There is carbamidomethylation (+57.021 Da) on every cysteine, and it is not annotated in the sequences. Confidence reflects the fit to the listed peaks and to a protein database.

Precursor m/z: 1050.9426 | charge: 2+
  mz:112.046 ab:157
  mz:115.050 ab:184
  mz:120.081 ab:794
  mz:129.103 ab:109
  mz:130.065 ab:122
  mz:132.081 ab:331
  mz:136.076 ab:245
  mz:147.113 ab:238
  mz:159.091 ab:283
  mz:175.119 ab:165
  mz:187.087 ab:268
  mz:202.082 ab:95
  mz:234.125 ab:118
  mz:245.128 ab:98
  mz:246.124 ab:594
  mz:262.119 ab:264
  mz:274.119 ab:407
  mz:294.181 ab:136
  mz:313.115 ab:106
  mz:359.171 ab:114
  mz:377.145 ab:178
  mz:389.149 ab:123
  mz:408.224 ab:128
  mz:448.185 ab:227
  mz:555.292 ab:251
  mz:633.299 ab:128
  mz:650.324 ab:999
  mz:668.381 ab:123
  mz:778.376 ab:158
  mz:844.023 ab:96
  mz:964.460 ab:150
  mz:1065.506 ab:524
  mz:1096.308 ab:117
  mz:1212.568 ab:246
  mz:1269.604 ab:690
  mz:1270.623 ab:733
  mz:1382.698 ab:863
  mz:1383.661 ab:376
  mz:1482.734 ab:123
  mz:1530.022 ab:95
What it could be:
1) SWDNSDYGYANCIFNFK (0.90)
Modified residues: only the fixed ones | Chemical formula: C95H125N23O30S | Calculated monoisotopic mass: 2099.8683 Da | Precursor error: +1.1 ppm | Bond coverage: 7 of 16 | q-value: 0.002 | Observed mass: 2099.871 Da | Order not shown by the fragments: S1-W2, N4-C12
Fragment matches:
120.08  immonium F
129.10  y1-H2O
136.08  immonium Y
147.11  y1
159.09  immonium W
246.12  a2
274.12  b2
294.18  y2
389.15  b3
408.22  y3
555.29  y4
668.38  y5
Another precursor seems to contribute: AAFNDTVLGFTWQPSYQR (2+, m/z 1051.01): y1 175.12, y5 650.32, y7 964.46, y8 1065.51, y10 1269.60

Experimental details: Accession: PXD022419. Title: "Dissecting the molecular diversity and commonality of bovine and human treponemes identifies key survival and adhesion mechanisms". Recorded for this sample: organism: Treponema pedis; material: cell pellet. Enzymatic digestion was performed using trypsin. Spectra were acquired on Q Exactive.